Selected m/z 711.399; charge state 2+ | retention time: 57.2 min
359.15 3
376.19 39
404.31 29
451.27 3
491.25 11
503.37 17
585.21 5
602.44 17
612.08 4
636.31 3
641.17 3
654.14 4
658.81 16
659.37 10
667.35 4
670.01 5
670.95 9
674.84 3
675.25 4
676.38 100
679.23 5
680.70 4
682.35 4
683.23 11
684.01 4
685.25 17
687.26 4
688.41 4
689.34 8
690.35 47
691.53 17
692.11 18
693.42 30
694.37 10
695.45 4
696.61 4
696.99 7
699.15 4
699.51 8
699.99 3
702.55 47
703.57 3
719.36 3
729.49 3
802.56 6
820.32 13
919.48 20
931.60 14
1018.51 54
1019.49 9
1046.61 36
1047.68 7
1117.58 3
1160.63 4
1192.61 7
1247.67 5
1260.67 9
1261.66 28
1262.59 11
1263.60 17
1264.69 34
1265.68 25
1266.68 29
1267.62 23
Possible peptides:
  [+304.2071]-VVVTVEDNSR, very strong
Modified residues: a TMTpro tag on the N-terminus | Cleavages seen: 9 of 9 | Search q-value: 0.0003 | Organism: Streptomyces formicae | Measured neutral mass: 1420.783 Da | Stretches of unproven order: none
Peaks accounted for:
359.15 3 y3-NH3
376.19 39 y3
404.31 29 b1
451.27 3 unassigned
491.25 11 y4
503.37 17 b2
585.21 5 unassigned
602.44 17 b3
612.08 4 unassigned
636.31 3 unassigned
641.17 3 unassigned
654.14 4 unassigned
658.81 16 unassigned
659.37 10 unassigned
667.35 4 unassigned
670.01 5 unassigned
670.95 9 unassigned
674.84 3 unassigned
675.25 4 unassigned
676.38 100 unassigned
679.23 5 unassigned
680.70 4 unassigned
682.35 4 unassigned
683.23 11 unassigned
684.01 4 unassigned
685.25 17 unassigned
687.26 4 unassigned
688.41 4 unassigned
689.34 8 unassigned
690.35 47 unassigned
691.53 17 unassigned
692.11 18 unassigned
693.42 30 unassigned
694.37 10 unassigned
695.45 4 unassigned
696.61 4 unassigned
696.99 7 unassigned
699.15 4 unassigned
699.51 8 unassigned
699.99 3 unassigned
702.55 47 p-H2O 2+
703.57 3 unassigned
719.36 3 y6
729.49 3 unassigned
802.56 6 b5
820.32 13 y7
919.48 20 y8
931.60 14 b6
1018.51 54 y9
1019.49 9 y9 13C
1046.61 36 b7
1047.68 7 b7 13C
1117.58 3 unassigned
1160.63 4 b8
1192.61 7 unassigned
1247.67 5 b9
1260.67 9 unassigned
1261.66 28 unassigned
1262.59 11 unassigned
1263.60 17 unassigned
1264.69 34 unassigned
1265.68 25 unassigned
1266.68 29 unassigned
1267.62 23 unassigned

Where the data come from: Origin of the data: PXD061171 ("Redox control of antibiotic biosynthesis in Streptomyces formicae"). The sample originates from Streptomyces formicae. Conditions of this sample: material: whole-cell biomass; medium: SFM agar; time: 5 days growth. Proteolytic enzyme: trypsin. Instrument: Orbitrap Eclipse; fragmentation: CID. MS2 resolution: low (0.5 m/z tolerance).